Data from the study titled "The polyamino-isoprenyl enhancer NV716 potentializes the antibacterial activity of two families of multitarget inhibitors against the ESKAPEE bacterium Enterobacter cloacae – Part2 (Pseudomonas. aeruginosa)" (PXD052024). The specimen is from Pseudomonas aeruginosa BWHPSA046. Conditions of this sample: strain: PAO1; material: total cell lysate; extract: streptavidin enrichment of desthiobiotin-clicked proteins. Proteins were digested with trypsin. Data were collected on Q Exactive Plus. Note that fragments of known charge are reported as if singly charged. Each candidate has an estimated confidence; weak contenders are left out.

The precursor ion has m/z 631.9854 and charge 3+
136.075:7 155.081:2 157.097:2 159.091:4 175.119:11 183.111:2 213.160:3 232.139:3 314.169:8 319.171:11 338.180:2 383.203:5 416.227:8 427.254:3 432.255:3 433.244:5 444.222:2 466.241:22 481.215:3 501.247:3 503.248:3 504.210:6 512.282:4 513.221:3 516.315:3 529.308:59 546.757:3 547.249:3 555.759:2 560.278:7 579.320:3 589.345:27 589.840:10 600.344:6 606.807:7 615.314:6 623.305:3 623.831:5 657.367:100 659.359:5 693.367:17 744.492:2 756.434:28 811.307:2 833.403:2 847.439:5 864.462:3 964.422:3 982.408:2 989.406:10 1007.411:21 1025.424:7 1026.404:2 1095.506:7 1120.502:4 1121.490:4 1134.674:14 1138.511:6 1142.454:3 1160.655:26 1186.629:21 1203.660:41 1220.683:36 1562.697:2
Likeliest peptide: EAK[Carbamyl]DHGEGGTLVGAPLSGR 0.85
Modified residues: carbamylation on K3; Chemical formula: C78H128N26O29; Monoisotopic mass: 1892.9341 Da; Precursor error: +0.2 ppm; Explained intensity: 45%; Backbone bonds with an ion: 10 of 18; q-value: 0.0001; Protein's organism: Pseudomonas aeruginosa; Neutral mass: 1892.934 Da
Explained peaks: 175.119 is y(1); 232.139 is y(2); 319.171 is y(3); 432.255 is y(4); 529.308 is y(5); 600.344 is y(6); 657.367 is y(7); 756.434 is y(8); 847.439 is y(17)²⁺; 1025.424 is b(10); 513.221 is b(10)²⁺; 1138.511 is b(11); 512.282 is y(5)-NH3; 1007.411 is b(10)-H2O; 504.210 is b(10)-H2O²⁺; 1120.502 is b(11)-H2O; 1121.490 is b(11)-NH3; 157.097 is int. VG; 213.160 is int. LV; 481.215 is int. K[Carbamyl]DHG